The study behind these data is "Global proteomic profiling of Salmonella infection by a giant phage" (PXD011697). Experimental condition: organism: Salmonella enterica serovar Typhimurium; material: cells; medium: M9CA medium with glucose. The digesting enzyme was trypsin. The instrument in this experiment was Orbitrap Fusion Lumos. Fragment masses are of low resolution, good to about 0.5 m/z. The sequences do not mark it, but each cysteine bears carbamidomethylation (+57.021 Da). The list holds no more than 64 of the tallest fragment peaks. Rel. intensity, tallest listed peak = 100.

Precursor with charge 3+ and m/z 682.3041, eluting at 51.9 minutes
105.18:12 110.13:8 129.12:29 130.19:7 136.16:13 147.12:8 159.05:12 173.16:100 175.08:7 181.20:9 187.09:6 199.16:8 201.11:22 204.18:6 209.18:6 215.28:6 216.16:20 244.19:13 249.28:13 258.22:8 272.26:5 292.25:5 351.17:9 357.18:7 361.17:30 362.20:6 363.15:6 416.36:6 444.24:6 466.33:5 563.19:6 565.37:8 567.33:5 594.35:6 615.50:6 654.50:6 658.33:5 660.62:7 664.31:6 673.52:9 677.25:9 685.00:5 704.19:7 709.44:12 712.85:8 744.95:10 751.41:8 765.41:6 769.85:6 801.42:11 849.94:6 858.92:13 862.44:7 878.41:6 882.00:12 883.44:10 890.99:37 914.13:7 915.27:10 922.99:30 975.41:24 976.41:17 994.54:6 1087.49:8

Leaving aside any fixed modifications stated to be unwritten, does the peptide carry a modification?
Yes, it carries oxidation on M11 and oxidation on M16.

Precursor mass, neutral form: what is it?
2043.890 Da, the result of (m/z minus 1.00728) times 3.

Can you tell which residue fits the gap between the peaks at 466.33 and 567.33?
The two peaks differ by 101.00; this matches threonine (T), residue mass 101.05.

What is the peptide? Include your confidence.
TVGWIAHWNEM(ox)HTDGM(ox)K
Confidence in the match: 0.99

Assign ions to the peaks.
110.13 (Imm-H) | 129.12 (y1-18) | 147.12 (y1) | 159.05 (Imm-W) | 173.16 (a2) | 201.11 (b2) | 258.22 (b3) | 351.17 (y3) | 444.24 (b4) | 466.33 (y4) | 567.33 (y5) | 704.19 (y6) | 709.44 (y11(2+)) | 744.95 (y12(2+)) | 765.41 (b7) | 801.42 (y13(2+)) | 922.99 (y15(2+))

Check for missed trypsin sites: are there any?
Missed sites: 0.

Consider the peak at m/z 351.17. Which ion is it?
The annotation at m/z 351.17 is y3, which stands for the last 3 residues (GMK), charge 1+.

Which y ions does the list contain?
y1, y3, y4, y5, y6, y11, y12, y13 and y15.

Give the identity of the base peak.
The ion at m/z 173.16 is a2, corresponding to the first 2 residues (TV), charge 1+, minus CO.